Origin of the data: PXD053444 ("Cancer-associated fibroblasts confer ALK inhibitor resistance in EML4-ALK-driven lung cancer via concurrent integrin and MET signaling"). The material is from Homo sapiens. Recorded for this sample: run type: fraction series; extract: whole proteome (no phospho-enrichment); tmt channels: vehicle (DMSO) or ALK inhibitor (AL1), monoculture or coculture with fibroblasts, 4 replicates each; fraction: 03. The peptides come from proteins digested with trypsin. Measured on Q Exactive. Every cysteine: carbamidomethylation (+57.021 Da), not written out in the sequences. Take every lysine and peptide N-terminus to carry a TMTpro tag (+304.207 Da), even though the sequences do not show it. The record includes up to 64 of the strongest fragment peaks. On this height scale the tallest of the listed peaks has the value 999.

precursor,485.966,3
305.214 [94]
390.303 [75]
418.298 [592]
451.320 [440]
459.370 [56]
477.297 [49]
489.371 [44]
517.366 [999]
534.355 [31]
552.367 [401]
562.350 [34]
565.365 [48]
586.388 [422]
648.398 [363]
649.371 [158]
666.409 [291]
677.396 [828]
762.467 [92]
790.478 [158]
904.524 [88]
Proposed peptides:
1. LVCLNTK	high
Theoretical neutral mass: 1454.8776 Da
Explained intensity: 85%
Source protein: Prostaglandin G/H synthase 1 (PTGS1, P23219)
Location: 566-572
Species: Homo sapiens
Neutral mass: 1454.876 Da
Fragment matches:
305.214 → whole tag
390.303 → a1+
418.298 → b1+
451.320 → y1+
489.371 → a2+
517.366 → b2+
534.355 → y2-H2O+
552.367 → y2+
648.398 → y3-H2O+
666.409 → y3+
677.396 → b3+
762.467 → y4-NH3+
790.478 → b4+
904.524 → b5+